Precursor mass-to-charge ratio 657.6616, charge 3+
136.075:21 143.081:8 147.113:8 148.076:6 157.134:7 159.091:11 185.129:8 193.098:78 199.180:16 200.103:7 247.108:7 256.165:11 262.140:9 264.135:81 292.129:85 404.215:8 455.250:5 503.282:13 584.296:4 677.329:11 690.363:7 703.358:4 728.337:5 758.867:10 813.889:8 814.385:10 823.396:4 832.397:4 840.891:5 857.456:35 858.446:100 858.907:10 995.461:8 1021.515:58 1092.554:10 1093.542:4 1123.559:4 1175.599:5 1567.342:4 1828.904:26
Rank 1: AALAQYTEKYEEALQDK
ID confidence: high
Modifications: none | Calculated mass: 1969.9633 Da | Precursor error: -0.2 ppm | Backbone bonds with an ion: 11 of 16 | Protein match: Subtilase family protein (SAMN05444388_101751, A0A1M5H8U8) | Organism: Flavobacterium johnsoniae | Observed mass: 1969.963 Da | Order not fixed by the main ion series: A4-Q5, T7-E8, E12-A13, L14-Q15
Peaks accounted for:
147.113,y1
262.140,y2
503.282,y4
703.358,y6
832.397,y7
995.461,y8
1123.559,y9
677.329,y11²⁺
758.867,y12²⁺
1828.904,y15
143.081,b2
256.165,b3
814.385,y7-H2O
813.889,y13-H2O²⁺
136.075,Imm-Y

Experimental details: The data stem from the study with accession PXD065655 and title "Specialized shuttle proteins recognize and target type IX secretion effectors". The sample derives from Flavobacterium johnsoniae. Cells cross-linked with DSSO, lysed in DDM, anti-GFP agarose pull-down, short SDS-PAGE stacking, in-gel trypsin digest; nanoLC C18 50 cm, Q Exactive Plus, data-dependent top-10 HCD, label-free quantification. Conditions of this sample: strain: CJ1827 (streptomycin-resistant derivative of ATCC 17061); material: cell lysate; medium: Casitone Yeast Extract (CYE); extract: anti-GFP co-immunoprecipitation after DSSO cross-linking. Proteins were cut into peptides with trypsin. Instrument = Q Exactive Plus. The peak lists were processed by MaxQuant, which moves fragments of known charge to their 1+ m/z.